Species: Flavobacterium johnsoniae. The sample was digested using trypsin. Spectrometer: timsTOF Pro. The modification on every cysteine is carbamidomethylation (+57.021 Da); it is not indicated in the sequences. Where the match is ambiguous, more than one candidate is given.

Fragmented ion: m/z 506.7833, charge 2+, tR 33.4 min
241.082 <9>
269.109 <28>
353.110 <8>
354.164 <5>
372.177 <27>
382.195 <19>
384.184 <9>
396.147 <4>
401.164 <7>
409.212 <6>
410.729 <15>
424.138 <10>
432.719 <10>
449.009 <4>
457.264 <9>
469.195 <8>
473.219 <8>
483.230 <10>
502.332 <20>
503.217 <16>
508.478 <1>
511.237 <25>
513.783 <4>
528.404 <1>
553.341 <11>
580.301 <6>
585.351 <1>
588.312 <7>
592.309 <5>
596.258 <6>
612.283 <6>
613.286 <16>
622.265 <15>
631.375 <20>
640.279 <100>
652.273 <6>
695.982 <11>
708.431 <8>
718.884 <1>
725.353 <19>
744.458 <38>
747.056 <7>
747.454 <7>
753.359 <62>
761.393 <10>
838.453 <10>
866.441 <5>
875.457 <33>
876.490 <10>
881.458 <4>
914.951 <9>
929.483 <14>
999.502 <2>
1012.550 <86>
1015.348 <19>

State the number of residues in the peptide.
The peptide has 8 residues.

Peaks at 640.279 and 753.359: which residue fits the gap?
The gap amounts to 113.080; the matching residue is leucine or isoleucine (L/I) at residue mass 113.084.

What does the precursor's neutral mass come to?
The value is 1011.552 Da, the product of (m/z − 1.00728) and 2.

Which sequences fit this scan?
HMLEELLK
Estimated probability: 99%

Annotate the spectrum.
640.279 = b5; 753.359 = b6; 744.458 = y6; 269.109 = b2; 372.177 = int. LEE; 511.237 = b4; 631.375 = y5; 502.332 = y4; 382.195 = b3; 622.265 = b5-H2O; 838.453 = a7; 612.283 = a5; 866.441 = b7

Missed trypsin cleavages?
No missed cleavages.